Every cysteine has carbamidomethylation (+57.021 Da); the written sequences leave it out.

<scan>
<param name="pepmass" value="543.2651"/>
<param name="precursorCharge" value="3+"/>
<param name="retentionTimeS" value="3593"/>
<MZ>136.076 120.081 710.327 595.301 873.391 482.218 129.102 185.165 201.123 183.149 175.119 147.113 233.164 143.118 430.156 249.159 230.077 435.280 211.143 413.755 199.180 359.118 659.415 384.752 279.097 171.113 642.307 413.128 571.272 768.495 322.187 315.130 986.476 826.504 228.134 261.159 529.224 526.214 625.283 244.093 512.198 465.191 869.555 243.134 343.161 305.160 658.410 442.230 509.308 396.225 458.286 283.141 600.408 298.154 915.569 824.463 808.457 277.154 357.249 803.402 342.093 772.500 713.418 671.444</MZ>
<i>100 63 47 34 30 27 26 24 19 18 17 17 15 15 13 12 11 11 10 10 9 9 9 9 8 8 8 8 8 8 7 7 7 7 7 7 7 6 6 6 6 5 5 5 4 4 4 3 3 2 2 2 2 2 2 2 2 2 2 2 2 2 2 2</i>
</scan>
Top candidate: VIDNEALYDICFR
ID confidence: 50%
Next best: VLDNEALYDICFR [50%]
Assignments (best match): imm. F = 120.081, imm. Y = 136.076, y1 = 175.119, a2 = 185.165, int(DN) = 230.077, int(NE) = 244.093, int(LY-CO) = 249.159, int(LY) = 277.154, int(YD) = 279.097, y4(2+) = 298.154, y2-NH3 = 305.160, int(NEA) = 315.130, y2 = 322.187, int(IDN) = 343.161, int(DNE) = 359.118, int(DNEA) = 430.156, b4 = 442.230, y3-NH3 = 465.191, y3 = 482.218, b5 = 571.272, y4 = 595.301, b6-NH3 = 625.283, b6 = 642.307, y5 = 710.327, y6 = 873.391, y7 = 986.476

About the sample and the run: Digested with trypsin. Measurements were performed with Q Exactive HF as the instrument.